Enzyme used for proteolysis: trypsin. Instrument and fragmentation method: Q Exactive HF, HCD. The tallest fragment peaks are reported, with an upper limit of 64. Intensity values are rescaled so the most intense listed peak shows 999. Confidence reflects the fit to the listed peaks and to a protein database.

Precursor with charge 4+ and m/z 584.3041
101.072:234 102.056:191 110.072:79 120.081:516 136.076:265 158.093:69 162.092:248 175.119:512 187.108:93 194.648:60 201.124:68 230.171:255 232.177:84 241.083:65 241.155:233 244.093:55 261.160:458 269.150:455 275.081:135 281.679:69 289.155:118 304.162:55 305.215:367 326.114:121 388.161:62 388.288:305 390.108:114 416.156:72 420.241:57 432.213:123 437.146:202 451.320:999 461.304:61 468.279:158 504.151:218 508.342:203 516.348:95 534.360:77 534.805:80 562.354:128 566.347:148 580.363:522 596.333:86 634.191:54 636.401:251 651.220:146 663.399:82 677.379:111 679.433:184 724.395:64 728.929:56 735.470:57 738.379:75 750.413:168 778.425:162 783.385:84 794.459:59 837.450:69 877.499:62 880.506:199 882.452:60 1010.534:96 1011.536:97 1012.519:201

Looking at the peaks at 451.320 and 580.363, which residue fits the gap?
Gap of 129.043 observed, consistent with residue mass 129.043 for glutamate (E).

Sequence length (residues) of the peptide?
Residue count: 14.

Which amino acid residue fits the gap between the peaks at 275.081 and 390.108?
The distance between the peaks is 115.027, which fits the residue mass of aspartate (D), 115.027.

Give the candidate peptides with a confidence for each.
1) NC[Carbamidomethyl]DNFQVTK[TMTpro]EDVEK[TMTpro] (very high, 99%)

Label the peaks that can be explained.
451.320 is y1; 580.363 is y2; 679.433 is y3; 794.459 is y4; 728.929 is y7++; 275.081 is b2; 390.108 is b3; 504.151 is b4; 651.220 is b5; 562.354 is y2-H2O; 281.679 is y2-H2O++; 634.191 is b5-NH3; 663.399 is internal-TK[TMTpro]E; 677.379 is internal-K[TMTpro]ED; 778.425 is internal-TK[TMTpro]ED; 101.072 is imm(Q); 102.056 is imm(E); 120.081 is imm(F); 305.215 is whole tag

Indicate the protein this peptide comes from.
Aconitate hydratase 3, mitochondrial (ACO3, Q9SIB9), residues 145 to 158 (not unique: other genes encoding it, 1).

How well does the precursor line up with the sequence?
We calculate m/z 584.3027, so the error is +2.3 ppm.

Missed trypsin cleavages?
1: after K9.